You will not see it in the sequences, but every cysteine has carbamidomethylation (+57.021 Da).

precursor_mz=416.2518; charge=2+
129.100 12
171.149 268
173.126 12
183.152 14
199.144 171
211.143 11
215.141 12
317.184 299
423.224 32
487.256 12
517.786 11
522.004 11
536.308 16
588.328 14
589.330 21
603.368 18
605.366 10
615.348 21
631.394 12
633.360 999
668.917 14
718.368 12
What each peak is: a2 at 171.149; b2 at 199.144; internal PL at 211.143; y5(2+) at 317.184; y3 at 423.224; internal PLFE at 487.256; y4 at 536.308; y5-H2O at 615.348; y5 at 633.360
Sequence: VVPLFEK
Reliability: 95%
Other contenders: none
Mods: none
Precursor mass error: -1.4 ppm
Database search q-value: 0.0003
Measured neutral mass: 830.489 Da

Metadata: Derived from Actinidia chinensis. EVs pelleted by ultracentrifugation (100000 g) from germination medium, lysed in RIPA, S-trap trypsin digestion, RP-HPLC (C18 microflow) on TripleTOF 6600+, data-dependent acquisition (Top 30). The digesting enzyme was trypsin. The data come from TripleTOF 6600.